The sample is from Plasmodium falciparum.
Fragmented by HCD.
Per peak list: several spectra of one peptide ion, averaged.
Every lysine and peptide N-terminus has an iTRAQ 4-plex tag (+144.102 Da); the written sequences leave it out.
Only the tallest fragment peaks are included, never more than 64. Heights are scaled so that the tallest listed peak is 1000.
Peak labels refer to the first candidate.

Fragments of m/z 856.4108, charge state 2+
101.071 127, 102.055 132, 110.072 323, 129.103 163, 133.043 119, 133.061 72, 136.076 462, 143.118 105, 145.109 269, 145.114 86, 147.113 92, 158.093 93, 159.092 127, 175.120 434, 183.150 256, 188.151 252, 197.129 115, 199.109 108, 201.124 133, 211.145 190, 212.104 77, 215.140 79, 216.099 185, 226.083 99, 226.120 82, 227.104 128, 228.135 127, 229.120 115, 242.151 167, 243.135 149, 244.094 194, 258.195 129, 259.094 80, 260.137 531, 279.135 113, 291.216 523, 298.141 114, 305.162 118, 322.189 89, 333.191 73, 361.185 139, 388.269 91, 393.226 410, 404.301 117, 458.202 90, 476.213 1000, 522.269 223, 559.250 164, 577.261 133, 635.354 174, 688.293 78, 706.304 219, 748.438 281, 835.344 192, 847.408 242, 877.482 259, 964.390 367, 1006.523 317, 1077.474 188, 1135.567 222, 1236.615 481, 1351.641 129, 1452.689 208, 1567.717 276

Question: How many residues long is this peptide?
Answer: 13 amino acid residues.

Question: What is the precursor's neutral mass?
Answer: By the relation M = (m/z − 1.00728) × 2, M is 1710.807 Da.

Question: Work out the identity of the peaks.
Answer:
| m/z | ion |
|---|---|
| 175.120 | y(1) |
| 322.189 | y(2) |
| 393.226 | y(3) |
| 522.269 | y(4) |
| 635.354 | y(5) |
| 748.438 | y(6) |
| 877.482 | y(7) |
| 1006.523 | y(8) |
| 1135.567 | y(9) |
| 1236.615 | y(10) |
| 1351.641 | y(11) |
| 1452.689 | y(12) |
| 260.137 | b(1) |
| 361.185 | b(2) |
| 476.213 | b(3) |
| 577.261 | b(4) |
| 706.304 | b(5) |
| 835.344 | b(6) |
| 964.390 | b(7) |
| 1077.474 | b(8) |
| 158.093 | y(1)-NH3 |
| 305.162 | y(2)-NH3 |
| 458.202 | b(3)-H2O |
| 559.250 | b(4)-H2O |
| 688.293 | b(5)-H2O |
| 333.191 | a(2) |
| 847.408 | precursor-H2O^2 |
| 215.140 | internal-EL-CO |
| 243.135 | internal-EL |
| 259.094 | internal-EE |
| 102.055 | imm(E) |
| 145.109 | whole tag |

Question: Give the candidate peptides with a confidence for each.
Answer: DTDTEEELIEAFR [99%]

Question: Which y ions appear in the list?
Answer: y1, y2, y3, y4, y5, y6, y7, y8, y9, y10, y11 and y12.